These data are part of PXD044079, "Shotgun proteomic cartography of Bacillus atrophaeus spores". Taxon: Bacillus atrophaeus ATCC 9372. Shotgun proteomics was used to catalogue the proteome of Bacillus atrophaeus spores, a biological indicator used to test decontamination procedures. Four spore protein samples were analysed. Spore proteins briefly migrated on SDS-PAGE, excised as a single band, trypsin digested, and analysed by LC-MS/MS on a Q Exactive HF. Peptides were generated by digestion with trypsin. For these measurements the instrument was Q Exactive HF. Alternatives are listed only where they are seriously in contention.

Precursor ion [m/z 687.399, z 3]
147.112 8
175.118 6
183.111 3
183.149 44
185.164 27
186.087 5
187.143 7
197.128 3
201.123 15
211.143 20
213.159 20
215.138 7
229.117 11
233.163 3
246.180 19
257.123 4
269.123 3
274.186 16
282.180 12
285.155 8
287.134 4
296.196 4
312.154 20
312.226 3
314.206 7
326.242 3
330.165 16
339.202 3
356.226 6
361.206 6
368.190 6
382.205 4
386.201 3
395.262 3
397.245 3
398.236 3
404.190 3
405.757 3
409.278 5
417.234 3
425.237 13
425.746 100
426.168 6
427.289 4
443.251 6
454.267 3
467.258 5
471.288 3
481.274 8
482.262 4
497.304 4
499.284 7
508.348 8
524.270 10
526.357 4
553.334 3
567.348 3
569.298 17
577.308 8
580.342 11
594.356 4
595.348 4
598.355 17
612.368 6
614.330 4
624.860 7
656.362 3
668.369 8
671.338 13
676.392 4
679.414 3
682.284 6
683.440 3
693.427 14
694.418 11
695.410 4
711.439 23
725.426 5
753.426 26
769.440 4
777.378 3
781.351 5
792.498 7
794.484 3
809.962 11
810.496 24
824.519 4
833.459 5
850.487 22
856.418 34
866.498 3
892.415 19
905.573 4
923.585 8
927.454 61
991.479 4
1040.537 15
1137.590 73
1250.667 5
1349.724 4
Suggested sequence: LVVGQTIVIPIAGQFYDVK
Reliability: almost certain, 99%
Mods: none
Molecular formula: C98H158N22O26
Theoretical neutral mass: 2059.1718 Da
Intensity explained: 54%
Precursor neutral mass: 2059.175 Da
Order not shown by the fragments: L1-V2, G4-Q5, G13-Q14
Fragment annotation:
- 147.11: y1
- 183.15: int IP-CO
- 185.16: a2
- 186.09: int GQ
- 187.14: int TI-CO
- 197.13: int TI-H2O
- 211.14: int IP
- 213.16: b2
- 215.14: int TI
- 246.18: y2
- 257.12: int AGQ
- 269.12: int GQT-H2O
- 282.18: int PIA
- 285.16: int VGQ
- 287.13: int GQT
- 296.20: int TIV-H2O
- 312.23: b3
- 314.21: int TIV
- 326.24: int IVI
- 339.20: int PIAG
- 361.21: y3
- 386.20: int VGQT
- 395.26: int IPIA
- 404.19: int AGQF
- 426.17: int FYD
- 427.29: int TIVI
- 467.26: int PIAGQ
- 497.30: b5
- 524.27: y4
- 569.30: y10(2+)
- 580.34: b6-H2O
- 598.36: b6
- 614.33: int PIAGQF
- 671.34: y5
- 683.44: a7
- 693.43: b7-H2O
- 694.42: b7-NH3
- 711.44: b7
- 792.50: b8-H2O
- 856.42: y7
- 905.57: b9-H2O
- 923.59: b9
- 927.45: y8
- 1040.54: y9
- 1137.59: y10
- 1250.67: y11